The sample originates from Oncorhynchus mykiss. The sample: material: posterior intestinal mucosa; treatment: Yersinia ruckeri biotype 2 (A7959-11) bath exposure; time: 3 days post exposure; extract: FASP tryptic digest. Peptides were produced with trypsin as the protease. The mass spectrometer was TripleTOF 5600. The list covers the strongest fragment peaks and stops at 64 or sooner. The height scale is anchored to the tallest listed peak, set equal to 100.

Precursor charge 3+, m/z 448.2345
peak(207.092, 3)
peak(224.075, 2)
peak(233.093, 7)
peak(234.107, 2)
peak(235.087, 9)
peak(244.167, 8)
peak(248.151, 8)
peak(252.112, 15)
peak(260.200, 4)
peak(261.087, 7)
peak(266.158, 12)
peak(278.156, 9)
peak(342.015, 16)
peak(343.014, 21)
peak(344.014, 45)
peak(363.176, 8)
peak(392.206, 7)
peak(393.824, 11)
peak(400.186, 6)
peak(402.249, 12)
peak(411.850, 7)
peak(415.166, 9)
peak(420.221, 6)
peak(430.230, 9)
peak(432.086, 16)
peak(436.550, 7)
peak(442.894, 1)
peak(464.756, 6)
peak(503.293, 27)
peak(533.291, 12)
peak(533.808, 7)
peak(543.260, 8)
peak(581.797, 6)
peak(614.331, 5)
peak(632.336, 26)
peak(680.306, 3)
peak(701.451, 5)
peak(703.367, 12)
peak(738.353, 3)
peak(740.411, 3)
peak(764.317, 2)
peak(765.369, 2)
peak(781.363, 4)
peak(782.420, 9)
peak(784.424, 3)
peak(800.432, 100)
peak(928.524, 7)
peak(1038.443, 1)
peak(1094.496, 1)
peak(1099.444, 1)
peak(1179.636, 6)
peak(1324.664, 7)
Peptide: YNHKPAETNLR
Reliability: near certain, 99%
PTMs: none; Chemical formula: C58H91N19O18; Precursor mass error: +2.0 ppm; Matched intensity: 48%; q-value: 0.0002; Precursor neutral mass: 1341.682 Da; Stretches of unproven order: N9-R11
What each peak is:
peak(207.092, 3) = ?
peak(224.075, 2) = ?
peak(233.093, 7) = ?
peak(234.107, 2) = ?
peak(235.087, 9) = ?
peak(244.167, 8) = ?
peak(248.151, 8) = ?
peak(252.112, 15) = ?
peak(260.200, 4) = ?
peak(261.087, 7) = b2-NH3
peak(266.158, 12) = ?
peak(278.156, 9) = ?
peak(342.015, 16) = ?
peak(343.014, 21) = ?
peak(344.014, 45) = ?
peak(363.176, 8) = ?
peak(392.206, 7) = y7-NH3 2+
peak(393.824, 11) = ?
peak(400.186, 6) = ?
peak(402.249, 12) = y3
peak(411.850, 7) = ?
peak(415.166, 9) = b3
peak(420.221, 6) = ?
peak(430.230, 9) = ?
peak(432.086, 16) = ?
peak(436.550, 7) = ?
peak(442.894, 1) = ?
peak(464.756, 6) = y8 2+
peak(503.293, 27) = y4
peak(533.291, 12) = y9 2+
peak(533.808, 7) = ?
peak(543.260, 8) = b4
peak(581.797, 6) = y10-NH3 2+
peak(614.331, 5) = y5-H2O
peak(632.336, 26) = y5
peak(680.306, 3) = ?
peak(701.451, 5) = ?
peak(703.367, 12) = y6
peak(738.353, 3) = ?
peak(740.411, 3) = ?
peak(764.317, 2) = ?
peak(765.369, 2) = ?
peak(781.363, 4) = ?
peak(782.420, 9) = y7-H2O
peak(784.424, 3) = ?
peak(800.432, 100) = y7
peak(928.524, 7) = y8
peak(1038.443, 1) = ?
peak(1094.496, 1) = ?
peak(1099.444, 1) = ?
peak(1179.636, 6) = y10
peak(1324.664, 7) = ?